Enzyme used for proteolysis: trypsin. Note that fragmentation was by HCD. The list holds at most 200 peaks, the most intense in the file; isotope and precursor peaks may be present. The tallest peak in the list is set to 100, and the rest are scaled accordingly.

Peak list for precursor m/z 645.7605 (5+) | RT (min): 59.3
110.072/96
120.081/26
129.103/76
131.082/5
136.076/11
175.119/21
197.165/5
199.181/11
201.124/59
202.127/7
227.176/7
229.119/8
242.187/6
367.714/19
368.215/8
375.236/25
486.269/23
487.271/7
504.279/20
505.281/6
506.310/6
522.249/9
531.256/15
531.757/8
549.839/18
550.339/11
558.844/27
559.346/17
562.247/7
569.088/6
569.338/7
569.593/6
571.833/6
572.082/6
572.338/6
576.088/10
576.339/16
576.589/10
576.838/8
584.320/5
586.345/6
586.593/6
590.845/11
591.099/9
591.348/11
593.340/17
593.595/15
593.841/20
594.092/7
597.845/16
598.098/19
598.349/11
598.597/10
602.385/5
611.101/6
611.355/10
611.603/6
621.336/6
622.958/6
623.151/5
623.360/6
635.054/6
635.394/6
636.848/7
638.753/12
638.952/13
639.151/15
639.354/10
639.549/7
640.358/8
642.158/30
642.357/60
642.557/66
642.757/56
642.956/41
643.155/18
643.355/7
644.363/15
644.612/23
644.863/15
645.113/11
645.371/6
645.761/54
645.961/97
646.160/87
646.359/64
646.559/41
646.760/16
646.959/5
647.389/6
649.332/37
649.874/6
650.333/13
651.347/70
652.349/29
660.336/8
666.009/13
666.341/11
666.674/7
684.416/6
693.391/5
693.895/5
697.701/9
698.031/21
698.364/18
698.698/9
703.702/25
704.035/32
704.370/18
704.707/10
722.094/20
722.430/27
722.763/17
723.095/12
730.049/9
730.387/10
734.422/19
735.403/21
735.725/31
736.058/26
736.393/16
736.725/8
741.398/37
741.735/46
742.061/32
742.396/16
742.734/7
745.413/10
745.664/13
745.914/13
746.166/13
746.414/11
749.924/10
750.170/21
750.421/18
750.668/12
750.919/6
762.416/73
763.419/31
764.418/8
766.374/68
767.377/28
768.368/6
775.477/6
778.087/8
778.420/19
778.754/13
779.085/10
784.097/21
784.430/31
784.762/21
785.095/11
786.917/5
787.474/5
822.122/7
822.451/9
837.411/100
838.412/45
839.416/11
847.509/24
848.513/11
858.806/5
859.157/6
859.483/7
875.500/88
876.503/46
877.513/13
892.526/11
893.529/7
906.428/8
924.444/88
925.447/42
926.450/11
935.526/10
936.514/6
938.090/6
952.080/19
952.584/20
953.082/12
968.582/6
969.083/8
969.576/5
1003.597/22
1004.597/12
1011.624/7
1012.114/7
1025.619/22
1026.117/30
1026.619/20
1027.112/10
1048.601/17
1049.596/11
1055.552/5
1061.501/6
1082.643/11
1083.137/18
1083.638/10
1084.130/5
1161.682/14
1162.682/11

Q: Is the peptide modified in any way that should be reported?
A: No, nothing to report.

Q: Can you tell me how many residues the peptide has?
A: The peptide has 27 residues.

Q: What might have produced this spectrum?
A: DITRYLIKLLLLRGYAFNHSADFETVR
How sure: firm, 99%

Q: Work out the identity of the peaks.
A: 110.07 immonium H | 120.08 immonium F | 136.08 immonium Y | 175.12 y1 | 199.18 internal LI-CO | 201.12 a2 | 202.13 a2 iso1 | 227.18 internal LI | 229.12 b2 | 242.19 internal IK | 375.24 y3 | 486.27 b4 | 487.27 b4 iso1 | 504.28 y4 | 505.28 y4 iso1 | 522.25 y9-H2O^2 | 531.26 y9^2 | 531.76 y9^2 iso1 | 549.84 b9-H2O^2 | 550.34 b9-H2O^2 iso1 | 558.84 b9^2 | 559.35 b9^2 iso1 | 621.34 a5 | 635.05 b16^3 | 635.39 b16^3 iso1 | 642.16 prec-H2O^5 | 642.36 prec-NH3^5 | 642.56 prec-NH3^5 iso1 | 642.76 prec-NH3^5 iso2 | 642.96 prec-NH3^5 iso3 | 645.76 prec^5 | 645.96 prec^5 iso1 | 646.16 prec^5 iso2 | 646.36 prec^5 iso3 | 649.33 b5 | 650.33 b5 iso1 | 651.35 y5 | 652.35 y5 iso1 | 666.01 y17^3 | 666.34 y17^3 iso1 | 666.67 y17^3 iso2 | 703.70 y18^3 | 704.04 y18^3 iso1 | 704.37 y18^3 iso2 | 704.71 y18^3 iso3 | 722.09 b18^3 | 722.43 b18^3 iso1 | 722.76 b18^3 iso2 | 723.10 b18^3 iso3 | 734.42 a6 | 741.40 y19^3 | 741.74 y19^3 iso1 | 762.42 b6 | 763.42 b6 iso1 | 764.42 b6 iso2 | 766.37 y6 | 767.38 y6 iso1 | 784.10 y20^3 | 784.43 y20^3 iso1 | 784.76 y20^3 iso2 | 785.10 y20^3 iso3 | 837.41 y7 | 838.41 y7 iso1 | 839.42 y7 iso2 | 847.51 a7 | 848.51 a7 iso1 | 858.81 b22^3 | 875.50 b7 | 876.50 b7 iso1 | 877.51 b7 iso2 | 906.43 y8-H2O | 924.44 y8 | 925.45 y8 iso1 | 926.45 y8 iso2 | 952.08 b16^2 | 952.58 b16^2 iso1 | 953.08 b16^2 iso2 | 1003.60 b8 | 1004.60 b8 iso1 | 1025.62 b17^2 | 1026.12 b17^2 iso1 | 1026.62 b17^2 iso2 | 1027.11 b17^2 iso3 | 1061.50 y9 | 1082.64 b18^2 | 1083.14 b18^2 iso1 | 1083.64 b18^2 iso2 | 1084.13 b18^2 iso3

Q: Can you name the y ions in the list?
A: y1, y3, y4, y5, y6, y7, y8, y9, y17, y18, y19 and y20.

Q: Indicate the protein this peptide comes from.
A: Actin-related protein 2 (ACTR2, P61160), residues 188 to 214.